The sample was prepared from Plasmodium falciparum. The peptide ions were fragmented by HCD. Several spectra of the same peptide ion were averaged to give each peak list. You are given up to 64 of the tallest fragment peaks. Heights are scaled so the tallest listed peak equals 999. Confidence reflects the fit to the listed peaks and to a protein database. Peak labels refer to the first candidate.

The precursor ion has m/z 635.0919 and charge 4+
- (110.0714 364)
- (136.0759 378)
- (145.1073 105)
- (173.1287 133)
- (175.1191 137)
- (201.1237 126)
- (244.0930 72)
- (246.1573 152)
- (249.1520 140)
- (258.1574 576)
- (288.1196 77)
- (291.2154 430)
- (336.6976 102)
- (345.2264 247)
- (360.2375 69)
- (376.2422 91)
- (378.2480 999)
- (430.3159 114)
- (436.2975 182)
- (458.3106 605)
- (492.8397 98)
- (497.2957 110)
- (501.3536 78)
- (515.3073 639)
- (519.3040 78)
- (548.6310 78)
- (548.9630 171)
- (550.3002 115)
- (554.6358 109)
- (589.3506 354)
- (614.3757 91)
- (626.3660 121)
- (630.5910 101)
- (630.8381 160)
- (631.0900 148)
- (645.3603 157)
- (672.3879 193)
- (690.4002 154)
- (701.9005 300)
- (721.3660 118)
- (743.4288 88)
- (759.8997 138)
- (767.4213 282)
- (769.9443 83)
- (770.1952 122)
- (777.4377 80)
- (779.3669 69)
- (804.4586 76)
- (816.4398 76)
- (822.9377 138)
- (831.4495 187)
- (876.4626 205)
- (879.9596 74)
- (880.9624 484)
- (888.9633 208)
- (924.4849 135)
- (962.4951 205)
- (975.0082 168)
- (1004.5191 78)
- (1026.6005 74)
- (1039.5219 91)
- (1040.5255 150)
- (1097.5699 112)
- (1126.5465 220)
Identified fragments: 110.0714 = imm(H); 136.0759 = imm(Y); 145.1073 = intact tag; 244.0930 = int(DQ); 246.1573 = b1; 249.1520 = y3-18^2; 258.1574 = y3^2; 288.1196 = int(TAD); 291.2154 = y1; 345.2264 = b2; 360.2375 = y2-18; 378.2480 = y2; 430.3159 = a3; 458.3106 = b3; 497.2957 = y3-18; 515.3073 = y3; 554.6358 = y12^3; 589.3506 = b4; 614.3757 = y4; 630.5910 = parent-18^4; 630.8381 = parent-17^4; 631.0900 = parent-17^4 iso1; 645.3603 = y9^2; 672.3879 = b5-18; 690.4002 = b5; 701.9005 = y10^2; 743.4288 = b6-18; 759.8997 = b12^2; 767.4213 = y11^2; 777.4377 = y5; 816.4398 = b13^2; 822.9377 = y12-17^2; 831.4495 = y12^2; 876.4626 = b7; 879.9596 = y13-18^2; 880.9624 = b14^2; 888.9633 = y13^2; 924.4849 = y14^2; 962.4951 = b15^2; 975.0082 = y15^2; 1004.5191 = b8; 1040.5255 = y16^2
Ranking:
  [iTRAQ4plex]-TVLMTADQMLNRIEYVHSK[iTRAQ4plex] [99%]
PTMs: an iTRAQ 4-plex tag on the N-terminus and an iTRAQ 4-plex tag on K19 | Bond coverage: 17 of 18 | Organism: Plasmodium falciparum | Order not fixed by the main ion series: N11-R12